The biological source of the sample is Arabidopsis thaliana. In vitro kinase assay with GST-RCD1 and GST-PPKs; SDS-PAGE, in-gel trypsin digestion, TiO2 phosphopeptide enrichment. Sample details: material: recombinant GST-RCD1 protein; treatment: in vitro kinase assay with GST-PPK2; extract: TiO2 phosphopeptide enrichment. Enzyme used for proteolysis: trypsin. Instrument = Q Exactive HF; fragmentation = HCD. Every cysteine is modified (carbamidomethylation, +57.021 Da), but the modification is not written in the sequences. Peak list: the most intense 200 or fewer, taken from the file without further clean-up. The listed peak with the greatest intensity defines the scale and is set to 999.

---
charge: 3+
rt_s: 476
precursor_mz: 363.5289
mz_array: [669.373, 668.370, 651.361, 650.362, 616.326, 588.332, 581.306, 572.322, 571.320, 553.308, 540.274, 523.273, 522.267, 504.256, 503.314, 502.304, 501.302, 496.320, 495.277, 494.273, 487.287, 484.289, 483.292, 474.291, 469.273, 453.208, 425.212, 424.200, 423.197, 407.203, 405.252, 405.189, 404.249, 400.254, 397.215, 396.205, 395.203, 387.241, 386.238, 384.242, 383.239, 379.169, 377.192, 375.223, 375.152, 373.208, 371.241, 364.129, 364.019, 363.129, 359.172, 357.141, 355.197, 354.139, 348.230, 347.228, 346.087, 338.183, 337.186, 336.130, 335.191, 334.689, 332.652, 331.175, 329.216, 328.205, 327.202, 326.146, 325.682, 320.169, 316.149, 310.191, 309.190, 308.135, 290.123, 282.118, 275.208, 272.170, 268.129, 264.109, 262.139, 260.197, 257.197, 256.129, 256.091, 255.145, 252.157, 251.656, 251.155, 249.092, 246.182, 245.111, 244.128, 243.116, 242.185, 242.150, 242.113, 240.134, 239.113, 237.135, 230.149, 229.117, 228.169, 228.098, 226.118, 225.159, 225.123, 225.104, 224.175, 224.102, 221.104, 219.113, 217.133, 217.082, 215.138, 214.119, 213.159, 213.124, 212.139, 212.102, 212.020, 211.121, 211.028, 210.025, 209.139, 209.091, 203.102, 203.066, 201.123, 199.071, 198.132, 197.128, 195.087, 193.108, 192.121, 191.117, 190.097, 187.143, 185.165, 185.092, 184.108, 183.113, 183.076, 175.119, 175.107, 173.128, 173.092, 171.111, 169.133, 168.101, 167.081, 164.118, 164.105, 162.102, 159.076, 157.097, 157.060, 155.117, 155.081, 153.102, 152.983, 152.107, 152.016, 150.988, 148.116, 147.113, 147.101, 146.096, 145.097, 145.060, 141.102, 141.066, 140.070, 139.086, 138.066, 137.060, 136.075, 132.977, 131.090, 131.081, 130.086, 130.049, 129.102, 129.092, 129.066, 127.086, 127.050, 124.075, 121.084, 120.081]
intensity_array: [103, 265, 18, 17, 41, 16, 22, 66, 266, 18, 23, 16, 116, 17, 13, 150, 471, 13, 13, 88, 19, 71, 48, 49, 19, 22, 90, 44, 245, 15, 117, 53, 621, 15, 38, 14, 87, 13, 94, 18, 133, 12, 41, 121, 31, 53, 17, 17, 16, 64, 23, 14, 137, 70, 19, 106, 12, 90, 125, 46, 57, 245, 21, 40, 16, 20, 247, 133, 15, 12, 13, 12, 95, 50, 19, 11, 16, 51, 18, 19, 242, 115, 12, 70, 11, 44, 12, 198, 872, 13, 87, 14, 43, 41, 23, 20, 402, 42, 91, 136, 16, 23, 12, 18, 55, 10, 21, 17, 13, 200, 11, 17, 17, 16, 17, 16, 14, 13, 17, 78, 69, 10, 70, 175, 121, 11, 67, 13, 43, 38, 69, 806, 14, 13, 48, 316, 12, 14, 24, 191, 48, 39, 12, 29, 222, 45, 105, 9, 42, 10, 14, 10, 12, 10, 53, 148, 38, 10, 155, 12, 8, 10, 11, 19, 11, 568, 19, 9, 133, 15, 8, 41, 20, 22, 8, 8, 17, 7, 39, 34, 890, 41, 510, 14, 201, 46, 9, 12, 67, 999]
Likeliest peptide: TTAFPSTHVK
Confidence: near certain
Next best: n/a
Modifications: none
Chemical formula: C49H77N13O15
Monoisotopic mass: 1087.5662 Da
Mass error: -1.2 ppm
Share of listed intensity explained: 37%
Cleavages seen: 8 of 9
Precursor neutral mass: 1087.565 Da
Order not shown by the fragments: A3-F4
Matched peaks:
mz,ion
120.081,F immonium
130.086,y1-NH3
147.113,y1
129.102,y1-H2O
571.320,y5
668.370,y6
334.689,y6 2+
423.197,int PSTH
175.107,a2
185.092,b2-H2O
383.239,y3
326.146,int STH
522.267,int PSTHV
669.373,y6 isotope
338.183,int THV
425.212,int STHV
494.273,y9 2+
246.182,y2
484.289,y4
256.129,b3-H2O
203.102,b2
121.084,F immonium isotope
572.322,y5 isotope
335.191,y6 2+ isotope
308.135,int STH-H2O
424.200,int PSTH isotope
131.090,y1-NH3 isotope
553.308,y5-H2O
384.242,y3 isotope
650.362,y6-H2O
523.273,int PSTHV isotope
325.682,y6-H2O 2+
228.169,y2-H2O
320.169,int THV-H2O
148.116,y1 isotope